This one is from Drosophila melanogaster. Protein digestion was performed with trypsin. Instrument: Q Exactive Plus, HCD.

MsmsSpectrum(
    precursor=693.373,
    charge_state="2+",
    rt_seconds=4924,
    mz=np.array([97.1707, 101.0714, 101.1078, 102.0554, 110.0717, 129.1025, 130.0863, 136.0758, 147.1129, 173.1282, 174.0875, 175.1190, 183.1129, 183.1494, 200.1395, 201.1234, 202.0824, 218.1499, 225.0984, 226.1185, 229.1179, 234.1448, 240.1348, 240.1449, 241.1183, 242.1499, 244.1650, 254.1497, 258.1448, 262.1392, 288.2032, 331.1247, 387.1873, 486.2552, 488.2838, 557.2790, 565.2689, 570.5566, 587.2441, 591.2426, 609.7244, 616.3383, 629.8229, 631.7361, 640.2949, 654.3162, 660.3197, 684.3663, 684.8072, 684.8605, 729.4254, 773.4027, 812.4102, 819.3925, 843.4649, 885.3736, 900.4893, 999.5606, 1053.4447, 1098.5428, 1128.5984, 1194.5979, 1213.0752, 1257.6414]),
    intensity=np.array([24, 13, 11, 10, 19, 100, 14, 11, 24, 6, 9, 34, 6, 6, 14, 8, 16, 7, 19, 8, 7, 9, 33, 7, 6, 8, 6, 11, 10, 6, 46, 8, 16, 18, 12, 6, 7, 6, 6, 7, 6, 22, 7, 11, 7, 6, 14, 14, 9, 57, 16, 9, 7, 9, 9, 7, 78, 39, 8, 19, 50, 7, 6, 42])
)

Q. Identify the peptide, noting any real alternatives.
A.
  KEEVGNLQAEIR - 0.99

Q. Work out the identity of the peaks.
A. immonium Q 101.0714 | a1 101.1078 | immonium E 102.0554 | y1 175.1190 | EV-CO internal 201.1234 | EV internal 229.1179 | b2-H2O 240.1348 | b2-NH3 241.1183 | LQ internal 242.1499 | b2 258.1448 | y2 288.2032 | b3 387.1873 | b4 486.2552 | y4 488.2838 | y5 616.3383 | b6-NH3 640.2949 | precursor-H2O++ 684.3663 | precursor-NH3++ 684.8605 | y6 729.4254 | y7 843.4649 | y8 900.4893 | y9 999.5606 | b10 1098.5428 | y10 1128.5984 | b11-NH3 1194.5979 | y11 1257.6414

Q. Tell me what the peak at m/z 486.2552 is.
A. mz=486.2552; ion=b4; description=the first 4 residues (KEEV), charge 1+